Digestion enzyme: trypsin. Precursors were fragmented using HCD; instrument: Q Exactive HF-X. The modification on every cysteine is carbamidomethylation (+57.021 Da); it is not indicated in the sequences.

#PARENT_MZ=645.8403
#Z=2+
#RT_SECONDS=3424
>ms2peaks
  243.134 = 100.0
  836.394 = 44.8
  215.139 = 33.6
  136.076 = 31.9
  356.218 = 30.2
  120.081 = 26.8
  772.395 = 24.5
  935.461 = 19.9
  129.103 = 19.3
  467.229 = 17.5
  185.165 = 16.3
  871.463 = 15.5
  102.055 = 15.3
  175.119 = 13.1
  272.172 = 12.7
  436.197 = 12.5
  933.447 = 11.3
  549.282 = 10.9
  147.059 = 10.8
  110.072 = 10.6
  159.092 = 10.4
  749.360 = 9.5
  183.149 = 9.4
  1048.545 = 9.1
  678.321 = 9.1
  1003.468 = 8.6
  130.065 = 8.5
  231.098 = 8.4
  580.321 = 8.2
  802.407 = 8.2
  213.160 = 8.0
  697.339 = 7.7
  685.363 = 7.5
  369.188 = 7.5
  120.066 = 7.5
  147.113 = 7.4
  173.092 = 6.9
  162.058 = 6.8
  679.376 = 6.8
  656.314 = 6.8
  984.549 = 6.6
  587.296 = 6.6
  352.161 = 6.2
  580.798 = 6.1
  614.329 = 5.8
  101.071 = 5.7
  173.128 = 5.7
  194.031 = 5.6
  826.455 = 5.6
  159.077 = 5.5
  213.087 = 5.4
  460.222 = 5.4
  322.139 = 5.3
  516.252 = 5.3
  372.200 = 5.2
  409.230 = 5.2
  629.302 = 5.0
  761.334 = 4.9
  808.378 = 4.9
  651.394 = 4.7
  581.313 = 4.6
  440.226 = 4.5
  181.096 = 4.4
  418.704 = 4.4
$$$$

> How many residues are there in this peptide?
12 residues long.

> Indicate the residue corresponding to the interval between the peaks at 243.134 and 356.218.
Delta = 113.084; match: leucine or isoleucine (L/I) (residue mass 113.084).

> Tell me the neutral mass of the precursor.
Using (m/z − 1.00728) × 2, the mass is 1289.666 Da.

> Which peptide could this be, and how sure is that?
LEIVSAELGGM[Oxidation]R
Certainty: almost certain

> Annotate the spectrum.
175.119 [y1]; 436.197 [y4]; 549.282 [y5]; 678.321 [y6]; 749.360 [y7]; 836.394 [y8]; 418.704 [y8^2]; 935.461 [y9]; 1048.545 [y10]; 243.134 [b2]; 356.218 [b3]; 372.200 [y4-CH4SO]; 614.329 [y6-CH4SO]; 685.363 [y7-CH4SO]; 772.395 [y8-CH4SO]; 871.463 [y9-CH4SO]; 984.549 [y10-CH4SO]; 215.139 [a2]; 102.055 [imm(E)]

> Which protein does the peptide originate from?
NAD(P)-binding domain-containing protein (Esi_0120_0054, D7FIH3), residues 635 to 646.

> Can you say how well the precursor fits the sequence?
A theoretical m/z of 645.8397 puts the error at +0.9 ppm.